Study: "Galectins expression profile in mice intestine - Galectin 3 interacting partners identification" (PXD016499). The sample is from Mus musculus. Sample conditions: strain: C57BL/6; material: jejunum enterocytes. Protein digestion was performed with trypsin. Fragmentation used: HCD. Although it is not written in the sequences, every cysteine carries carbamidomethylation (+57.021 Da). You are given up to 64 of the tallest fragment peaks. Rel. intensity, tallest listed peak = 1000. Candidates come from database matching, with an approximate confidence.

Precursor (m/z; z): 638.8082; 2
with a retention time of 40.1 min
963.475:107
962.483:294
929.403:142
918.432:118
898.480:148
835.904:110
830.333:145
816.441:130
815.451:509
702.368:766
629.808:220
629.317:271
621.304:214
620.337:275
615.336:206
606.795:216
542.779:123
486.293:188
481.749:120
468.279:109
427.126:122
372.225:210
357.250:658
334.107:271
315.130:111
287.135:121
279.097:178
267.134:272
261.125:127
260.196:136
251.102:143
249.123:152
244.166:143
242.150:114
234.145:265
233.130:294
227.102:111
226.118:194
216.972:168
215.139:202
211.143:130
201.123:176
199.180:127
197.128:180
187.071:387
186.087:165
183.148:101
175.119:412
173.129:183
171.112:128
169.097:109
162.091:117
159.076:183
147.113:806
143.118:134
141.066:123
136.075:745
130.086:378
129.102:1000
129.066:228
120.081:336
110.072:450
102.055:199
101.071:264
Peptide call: GAGEM(ox)LSEEPLK
ID confidence: 0.99
Modifications: oxidation on M5; Calculated mass: 1275.6017 Da; Backbone bonds with an ion: 10 of 11; Observed mass: 1275.602 Da; Residues whose order the peaks leave open: G1-A2
Identified fragments:
963.475:107 <?>
962.483:294 <y8>
929.403:142 <?>
918.432:118 <?>
898.480:148 <?>
835.904:110 <?>
830.333:145 <?>
816.441:130 <?>
815.451:509 <y7>
702.368:766 <y6>
629.808:220 <precursor-H2O²⁺>
629.317:271 <?>
621.304:214 <?>
620.337:275 <?>
615.336:206 <y5>
606.795:216 <?>
542.779:123 <?>
486.293:188 <y4>
481.749:120 <y8²⁺>
468.279:109 <y4-H2O>
427.126:122 <?>
372.225:210 <?>
357.250:658 <y3>
334.107:271 <internal GEM(ox)>
315.130:111 <b4>
287.135:121 <a4>
279.097:178 <?>
267.134:272 <?>
261.125:127 <?>
260.196:136 <y2>
251.102:143 <?>
249.123:152 <?>
244.166:143 <?>
242.150:114 <?>
234.145:265 <?>
233.130:294 <?>
227.102:111 <?>
226.118:194 <?>
216.972:168 <?>
215.139:202 <?>
211.143:130 <?>
201.123:176 <?>
199.180:127 <?>
197.128:180 <?>
187.071:387 <?>
186.087:165 <b3>
183.148:101 <?>
175.119:412 <?>
173.129:183 <?>
171.112:128 <?>
169.097:109 <?>
162.091:117 <?>
159.076:183 <?>
147.113:806 <y1>
143.118:134 <?>
141.066:123 <?>
136.075:745 <?>
130.086:378 <y1-NH3>
129.102:1000 <y1-H2O>
129.066:228 <b2>
120.081:336 <?>
110.072:450 <?>
102.055:199 <imm. E>
101.071:264 <a2>